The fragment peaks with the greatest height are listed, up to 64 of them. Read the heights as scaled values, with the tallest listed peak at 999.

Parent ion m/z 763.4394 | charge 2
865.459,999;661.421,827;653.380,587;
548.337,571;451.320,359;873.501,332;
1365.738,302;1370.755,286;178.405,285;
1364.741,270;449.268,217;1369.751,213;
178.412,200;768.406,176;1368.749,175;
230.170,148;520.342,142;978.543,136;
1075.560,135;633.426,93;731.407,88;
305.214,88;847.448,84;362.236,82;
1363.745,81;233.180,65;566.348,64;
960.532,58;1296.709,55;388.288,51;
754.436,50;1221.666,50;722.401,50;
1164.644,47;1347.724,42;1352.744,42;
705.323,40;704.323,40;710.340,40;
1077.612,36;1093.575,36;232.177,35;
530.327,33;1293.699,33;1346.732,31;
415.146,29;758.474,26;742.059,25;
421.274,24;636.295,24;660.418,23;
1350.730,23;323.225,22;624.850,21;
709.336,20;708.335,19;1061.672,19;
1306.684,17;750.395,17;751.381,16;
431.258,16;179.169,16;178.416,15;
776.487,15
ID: (tmtpro)-GSVLPN(deam)SDK(tmtpro)
Match probability: 99%
Chemical formula: C54[13C]14H114N12[15N]4O22
Bonds covered: 8 of 8
From protein: Sterol carrier protein 2 (SCP2, P22307)
Residues: 483-491
Order not shown by the fragments: none
Explained peaks: whole tag = 305.21; b1 = 362.24; PN(deam)SD internal = 415.15; a2 = 421.27; b2-H2O = 431.26; b2 = 449.27; y1 = 451.32; a3 = 520.34; b3-H2O = 530.33; b3 = 548.34; y2 = 566.35; a4 = 633.43; y3 = 653.38; b4 = 661.42; y4-H2O = 750.40; y4-NH3 = 751.38; parent-H2O++ = 754.44; b5 = 758.47; y4 = 768.41; y5-H2O = 847.45; y5 = 865.46; b6 = 873.50; b7 = 960.53; y6 = 978.54; b8 = 1075.56; y7 = 1077.61; y8 = 1164.64

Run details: The biological source of the sample is Homo sapiens. Conditions of this sample: strain: HCT116; material: cell lysate; extract: soluble fraction after 48-58 °C heat gradient; multiplexed treatments: water control, O-acetyl-ADP-ribose, ADP-ribose, nicotinamide, NAD, AMP (1 mM each). The enzyme used for digestion was trypsin. The instrument in this experiment was Orbitrap Fusion Lumos; ions were fragmented by HCD.